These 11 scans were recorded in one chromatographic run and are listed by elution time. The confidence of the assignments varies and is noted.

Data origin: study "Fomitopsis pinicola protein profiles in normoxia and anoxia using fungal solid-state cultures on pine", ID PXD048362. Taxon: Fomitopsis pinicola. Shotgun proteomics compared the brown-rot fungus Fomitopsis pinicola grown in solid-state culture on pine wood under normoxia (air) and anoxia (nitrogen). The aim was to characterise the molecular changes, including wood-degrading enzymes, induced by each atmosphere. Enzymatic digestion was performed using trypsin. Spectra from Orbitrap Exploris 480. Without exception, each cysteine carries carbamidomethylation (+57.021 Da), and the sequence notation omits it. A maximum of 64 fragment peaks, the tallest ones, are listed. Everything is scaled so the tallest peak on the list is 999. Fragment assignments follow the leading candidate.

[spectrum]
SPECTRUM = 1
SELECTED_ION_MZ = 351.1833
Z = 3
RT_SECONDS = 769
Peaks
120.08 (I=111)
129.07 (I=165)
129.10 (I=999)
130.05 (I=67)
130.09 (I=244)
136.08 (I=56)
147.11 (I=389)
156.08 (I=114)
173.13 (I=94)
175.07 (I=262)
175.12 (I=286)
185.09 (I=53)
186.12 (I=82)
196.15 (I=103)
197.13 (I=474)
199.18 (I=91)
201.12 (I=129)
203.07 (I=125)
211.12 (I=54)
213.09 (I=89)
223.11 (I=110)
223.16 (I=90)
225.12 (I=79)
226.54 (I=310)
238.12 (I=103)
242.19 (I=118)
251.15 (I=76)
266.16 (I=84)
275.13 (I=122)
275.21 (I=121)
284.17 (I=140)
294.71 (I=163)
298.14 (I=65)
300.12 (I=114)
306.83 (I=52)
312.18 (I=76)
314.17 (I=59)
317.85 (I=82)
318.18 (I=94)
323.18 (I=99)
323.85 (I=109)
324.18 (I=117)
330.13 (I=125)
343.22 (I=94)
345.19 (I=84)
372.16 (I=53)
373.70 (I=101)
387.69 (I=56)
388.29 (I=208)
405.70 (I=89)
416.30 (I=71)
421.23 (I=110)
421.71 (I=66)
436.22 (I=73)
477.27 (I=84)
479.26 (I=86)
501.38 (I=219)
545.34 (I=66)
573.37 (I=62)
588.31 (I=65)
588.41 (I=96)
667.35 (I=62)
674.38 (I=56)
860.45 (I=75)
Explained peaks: 129.10 y(1)-H2O | 130.09 y(1)-NH3 | 147.11 y(1) | 211.12 y(3)²⁺ | 225.12 b(2)-NH3 | 266.16 y(2)-H2O | 284.17 y(2) | 323.18 y(5)-H2O²⁺ | 372.16 b(3)-NH3 | 373.70 y(6)-CH4SO²⁺ | 405.70 y(6)²⁺ | 421.23 y(3)
Proposed peptide: QIM(+15.99)ELHHK
Est. probability: 99%

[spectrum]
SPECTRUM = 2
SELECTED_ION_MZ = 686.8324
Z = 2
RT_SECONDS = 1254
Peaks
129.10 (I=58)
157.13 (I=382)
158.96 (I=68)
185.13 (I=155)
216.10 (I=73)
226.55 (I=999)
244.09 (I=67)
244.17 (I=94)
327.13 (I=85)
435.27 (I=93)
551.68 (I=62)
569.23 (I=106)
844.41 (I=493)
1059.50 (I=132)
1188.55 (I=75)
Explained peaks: 129.10 y(1)-H2O | 157.13 a(2) | 185.13 b(2) | 216.10 internal NT | 244.09 internal EN | 244.17 y(2) | 844.41 y(8) | 1059.50 y(10) | 1188.55 y(11)
Proposed peptide: AIENTPTADDTPK
Est. probability: 90%

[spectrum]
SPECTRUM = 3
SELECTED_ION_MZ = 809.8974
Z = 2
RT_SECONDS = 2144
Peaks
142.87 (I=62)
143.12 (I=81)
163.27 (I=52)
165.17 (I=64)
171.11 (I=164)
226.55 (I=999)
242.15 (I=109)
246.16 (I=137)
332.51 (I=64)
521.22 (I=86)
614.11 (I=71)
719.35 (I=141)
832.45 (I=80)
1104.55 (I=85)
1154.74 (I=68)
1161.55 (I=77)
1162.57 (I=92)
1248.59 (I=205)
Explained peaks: 143.12 a(2) | 171.11 b(2) | 242.15 b(3) | 246.16 y(2) | 521.22 y(4) | 719.35 y(6) | 832.45 y(7) | 1104.55 y(11) | 1161.55 y(12) | 1248.59 y(13)
Proposed peptide: AVAESGGGTGIVVCDAR
Est. probability: 99%

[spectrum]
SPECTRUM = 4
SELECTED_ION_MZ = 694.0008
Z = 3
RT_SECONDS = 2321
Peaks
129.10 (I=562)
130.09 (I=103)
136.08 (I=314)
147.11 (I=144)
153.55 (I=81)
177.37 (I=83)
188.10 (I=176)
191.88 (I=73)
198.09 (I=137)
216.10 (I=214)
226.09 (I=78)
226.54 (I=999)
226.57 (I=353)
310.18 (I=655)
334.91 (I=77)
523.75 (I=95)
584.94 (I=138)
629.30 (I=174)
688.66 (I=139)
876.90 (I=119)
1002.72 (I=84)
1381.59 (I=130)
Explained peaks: 129.10 y(1)-H2O | 130.09 y(1)-NH3 | 136.08 immonium Y | 147.11 y(1) | 188.10 a(2) | 198.09 b(2)-H2O | 216.10 b(2) | 310.18 y(2) | 523.75 y(9)²⁺ | 629.30 y(5) | 876.90 b(16)-H2O²⁺ | 1381.59 y(12)
Proposed peptide: NTIKEIGYDDSSKGFDYK
Est. probability: 90%

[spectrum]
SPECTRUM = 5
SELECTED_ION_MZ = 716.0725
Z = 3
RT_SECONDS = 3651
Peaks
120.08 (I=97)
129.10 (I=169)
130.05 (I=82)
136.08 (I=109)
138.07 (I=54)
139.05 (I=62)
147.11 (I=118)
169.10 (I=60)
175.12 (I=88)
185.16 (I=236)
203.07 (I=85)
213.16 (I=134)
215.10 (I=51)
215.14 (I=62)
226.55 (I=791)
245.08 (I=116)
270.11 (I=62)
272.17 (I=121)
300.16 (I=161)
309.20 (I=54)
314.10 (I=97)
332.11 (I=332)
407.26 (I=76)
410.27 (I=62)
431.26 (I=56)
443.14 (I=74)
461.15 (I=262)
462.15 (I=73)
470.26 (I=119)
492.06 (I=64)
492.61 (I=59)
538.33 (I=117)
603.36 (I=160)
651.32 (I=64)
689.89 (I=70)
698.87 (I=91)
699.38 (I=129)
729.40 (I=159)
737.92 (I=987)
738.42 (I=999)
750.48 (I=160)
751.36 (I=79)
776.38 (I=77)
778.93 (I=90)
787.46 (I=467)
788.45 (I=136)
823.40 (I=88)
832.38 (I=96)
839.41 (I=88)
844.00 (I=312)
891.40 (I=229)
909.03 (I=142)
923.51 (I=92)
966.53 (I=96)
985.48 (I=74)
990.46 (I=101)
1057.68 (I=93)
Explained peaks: 129.10 y(1)-H2O | 147.11 y(1) | 185.16 a(2) | 213.16 b(2) | 300.16 y(7)-NH3²⁺ | 431.26 y(5) | 698.87 y(14)²⁺ | 699.38 y(14)²⁺ iso1 | 750.48 b(8) | 776.38 y(8) | 891.40 y(9) | 923.51 y(19)-NH3²⁺ | 990.46 y(10) | 1057.68 b(11)
Proposed peptide: LVAGKPAIPPLVVDCANGVGAK
Est. probability: 90%

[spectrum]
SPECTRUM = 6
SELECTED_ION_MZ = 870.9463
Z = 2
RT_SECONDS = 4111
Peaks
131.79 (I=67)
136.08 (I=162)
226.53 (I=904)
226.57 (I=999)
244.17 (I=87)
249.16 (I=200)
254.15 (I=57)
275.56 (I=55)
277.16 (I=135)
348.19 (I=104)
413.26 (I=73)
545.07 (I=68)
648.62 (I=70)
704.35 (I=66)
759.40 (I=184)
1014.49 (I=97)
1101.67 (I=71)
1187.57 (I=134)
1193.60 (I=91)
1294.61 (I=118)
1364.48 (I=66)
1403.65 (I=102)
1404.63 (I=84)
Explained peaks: 136.08 immonium Y | 244.17 y(2) | 249.16 a(2) | 277.16 b(2) | 348.19 b(3) | 759.40 y(7) | 1193.60 y(11)
Proposed peptide: YIAVTFATDPSYPAPK
Est. probability: 90%

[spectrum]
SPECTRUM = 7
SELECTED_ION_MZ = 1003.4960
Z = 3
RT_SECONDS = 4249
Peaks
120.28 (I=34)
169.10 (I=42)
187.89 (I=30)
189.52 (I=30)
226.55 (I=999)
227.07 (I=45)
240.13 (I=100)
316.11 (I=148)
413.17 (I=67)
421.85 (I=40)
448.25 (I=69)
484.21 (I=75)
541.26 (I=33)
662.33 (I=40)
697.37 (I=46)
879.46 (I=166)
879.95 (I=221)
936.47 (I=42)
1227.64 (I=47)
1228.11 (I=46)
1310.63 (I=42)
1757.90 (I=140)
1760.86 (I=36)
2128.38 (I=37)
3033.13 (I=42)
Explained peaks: 227.07 b(2)-H2O | 240.13 internal APA | 316.11 b(3) | 413.17 b(4) | 448.25 y(4) | 484.21 b(5) | 541.26 internal PVTEN | 879.46 y(16)²⁺ | 879.95 y(16)²⁺ iso1 | 1227.64 y(23)²⁺ | 1757.90 y(16)
Proposed peptide: (+42.01)-SDAPAAPVTENGVPPATEEKVVEETPGFK
Est. probability: 60%

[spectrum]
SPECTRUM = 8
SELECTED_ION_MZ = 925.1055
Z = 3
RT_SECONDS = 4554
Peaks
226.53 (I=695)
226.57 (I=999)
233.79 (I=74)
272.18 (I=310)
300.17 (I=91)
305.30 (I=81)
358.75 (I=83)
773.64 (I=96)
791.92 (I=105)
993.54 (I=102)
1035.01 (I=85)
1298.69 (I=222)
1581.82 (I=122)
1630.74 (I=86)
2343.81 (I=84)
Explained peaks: 272.18 a(2) | 300.17 b(2) | 993.54 y(9) | 1035.01 y(19)²⁺ | 1298.69 y(12) | 1581.82 y(15)
Proposed peptide: WIAGYNPM(+15.99)NEPADPAHSGLVALYDR
Est. probability: 60%

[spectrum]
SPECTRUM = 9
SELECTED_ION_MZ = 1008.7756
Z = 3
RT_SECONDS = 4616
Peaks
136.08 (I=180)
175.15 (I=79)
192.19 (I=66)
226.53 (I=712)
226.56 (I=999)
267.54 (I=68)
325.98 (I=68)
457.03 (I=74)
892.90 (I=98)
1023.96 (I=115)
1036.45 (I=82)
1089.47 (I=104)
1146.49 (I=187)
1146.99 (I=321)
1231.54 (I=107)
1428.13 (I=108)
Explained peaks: 136.08 immonium Y | 892.90 y(16)²⁺ | 1023.96 y(18)²⁺ | 1089.47 y(19)²⁺ | 1146.49 y(20)²⁺ | 1146.99 y(20)²⁺ iso1 | 1231.54 y(22)²⁺
Proposed peptide: VAYDNGINMFDTAEVYADGNSEREMGR
Est. probability: 60%

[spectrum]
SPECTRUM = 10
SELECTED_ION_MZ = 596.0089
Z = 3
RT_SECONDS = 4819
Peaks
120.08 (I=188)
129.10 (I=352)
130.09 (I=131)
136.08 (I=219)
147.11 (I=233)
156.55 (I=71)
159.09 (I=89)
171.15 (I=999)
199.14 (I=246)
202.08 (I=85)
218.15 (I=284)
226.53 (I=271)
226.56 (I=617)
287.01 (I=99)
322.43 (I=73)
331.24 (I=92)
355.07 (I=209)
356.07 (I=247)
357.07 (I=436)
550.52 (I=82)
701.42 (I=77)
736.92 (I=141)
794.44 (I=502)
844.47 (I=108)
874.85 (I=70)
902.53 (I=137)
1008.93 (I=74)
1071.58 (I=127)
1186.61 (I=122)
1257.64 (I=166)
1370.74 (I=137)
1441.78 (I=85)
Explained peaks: 129.10 y(1)-H2O | 130.09 y(1)-NH3 | 136.08 immonium Y | 147.11 y(1) | 171.15 a(2) | 199.14 b(2) | 218.15 y(2) | 331.24 y(3) | 701.42 y(12)²⁺ | 736.92 y(13)²⁺ | 794.44 y(14)²⁺
Proposed peptide: VVDAYLRPILEDALAK
Est. probability: 90%

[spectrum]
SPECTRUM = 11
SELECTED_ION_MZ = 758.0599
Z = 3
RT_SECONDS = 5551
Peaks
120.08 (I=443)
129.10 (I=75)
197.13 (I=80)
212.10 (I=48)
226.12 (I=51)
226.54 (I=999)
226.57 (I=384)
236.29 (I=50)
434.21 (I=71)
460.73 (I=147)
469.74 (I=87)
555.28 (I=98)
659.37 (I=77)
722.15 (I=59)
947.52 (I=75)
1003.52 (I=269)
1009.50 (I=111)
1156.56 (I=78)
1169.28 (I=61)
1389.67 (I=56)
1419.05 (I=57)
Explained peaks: 120.08 immonium F | 129.10 y(1)-H2O | 555.28 b(6) | 659.37 y(6) | 1003.52 y(10) | 1009.50 b(11) | 1156.56 b(12)
Proposed peptide: APTADVPNTAAFLGGMVAQEAIK
Est. probability: 60%